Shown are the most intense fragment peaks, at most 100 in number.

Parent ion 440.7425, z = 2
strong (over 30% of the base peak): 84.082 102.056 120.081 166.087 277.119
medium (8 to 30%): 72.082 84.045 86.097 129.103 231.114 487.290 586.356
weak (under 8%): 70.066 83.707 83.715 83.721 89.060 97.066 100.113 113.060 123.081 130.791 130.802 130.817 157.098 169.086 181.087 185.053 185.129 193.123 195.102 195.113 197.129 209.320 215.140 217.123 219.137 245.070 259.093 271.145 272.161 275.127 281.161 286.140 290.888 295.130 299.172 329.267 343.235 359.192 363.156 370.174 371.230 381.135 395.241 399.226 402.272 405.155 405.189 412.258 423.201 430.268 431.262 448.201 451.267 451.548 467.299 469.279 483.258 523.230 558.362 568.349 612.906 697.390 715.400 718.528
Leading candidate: KSTIGVEF - 0.90
Modified residues: none
Molecular formula: C40H65N9O13
Error: +0.3 ppm
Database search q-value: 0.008
Interpreted peaks: immonium V (72.082) | immonium E-H2O (84.045) | immonium K-NH3 (84.082) | immonium L/I (86.097) | immonium E (102.056) | immonium F (120.081) | GV-CO internal (129.103) | GV internal (157.098) | y1 (166.087) | TI-H2O internal (197.129) | TI internal (215.140) | TIG internal (272.161) | y2-H2O (277.119) | GVE internal (286.140) | y2 (295.130) | b3-H2O (299.172) | STIG internal (359.192) | TIGV internal (371.230) | IGVE internal (399.226) | a4 (402.272) | b4-H2O (412.258) | b4 (430.268) | b5-H2O (469.279) | b5 (487.290) | a6 (558.362) | b6-H2O (568.349) | b6 (586.356) | b7-H2O (697.390) | b7 (715.400)

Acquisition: The sample originates from Homo sapiens. The sample: material: leukemic blasts; clinical group: acute myeloid leukemia; extract: MHC class I peptides. Digestion: none; peptides measured without protease treatment. Instrument used: Q Exactive HF.